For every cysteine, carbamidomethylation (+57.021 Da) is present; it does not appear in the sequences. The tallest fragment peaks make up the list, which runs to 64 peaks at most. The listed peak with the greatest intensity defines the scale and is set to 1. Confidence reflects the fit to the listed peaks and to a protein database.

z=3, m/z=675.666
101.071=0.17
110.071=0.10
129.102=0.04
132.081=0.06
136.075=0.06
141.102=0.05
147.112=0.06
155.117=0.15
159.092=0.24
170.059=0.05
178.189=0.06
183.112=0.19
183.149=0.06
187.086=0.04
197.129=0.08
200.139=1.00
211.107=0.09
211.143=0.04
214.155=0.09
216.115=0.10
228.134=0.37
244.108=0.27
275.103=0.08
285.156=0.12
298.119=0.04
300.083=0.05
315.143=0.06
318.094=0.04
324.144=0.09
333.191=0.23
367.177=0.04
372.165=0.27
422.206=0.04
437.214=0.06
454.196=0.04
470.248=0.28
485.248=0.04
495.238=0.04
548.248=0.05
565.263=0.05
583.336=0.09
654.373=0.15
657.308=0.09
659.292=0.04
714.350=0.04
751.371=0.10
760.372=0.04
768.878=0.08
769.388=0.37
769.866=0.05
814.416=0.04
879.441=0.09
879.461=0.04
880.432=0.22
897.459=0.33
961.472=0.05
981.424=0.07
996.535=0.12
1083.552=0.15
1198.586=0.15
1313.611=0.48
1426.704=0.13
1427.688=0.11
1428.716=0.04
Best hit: NLGWQIDDSVQDALHWK [confident]
Modifications: none
Bonds covered: 14 of 16
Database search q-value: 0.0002
Precursor neutral mass: 2023.976 Da
Interpreted peaks:
y(1): 147.112
y(2): 333.191
y(3): 470.248
y(4): 583.336
y(5): 654.373
y(6): 769.388
y(7): 897.459
y(8): 996.535
y(9): 1083.552
y(10): 1198.586
y(11): 1313.611
y(11)^2: 657.308
y(12): 1426.704
b(2): 228.134
b(3): 285.156
y(1)-H2O: 129.102
y(7)-H2O: 879.441
y(7)-NH3: 880.432
y(13)-H2O^2: 768.878
b(2)-NH3: 211.107
a(2): 200.139
int(GW-CO): 216.115
int(GW): 244.108
int(DDS-H2O): 300.083
int(WQ): 315.143
int(DDS): 318.094
int(HW): 324.144
int(GWQ): 372.165
int(DALH): 437.214
int(LGWQ): 485.248
immonium Q: 101.071
immonium H: 110.071
immonium W: 159.092

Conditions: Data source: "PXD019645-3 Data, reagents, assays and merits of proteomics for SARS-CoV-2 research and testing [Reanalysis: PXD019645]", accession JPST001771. Experimental condition: material: cells. For digestion, trypsin was used. Data were collected on Orbitrap Fusion Lumos.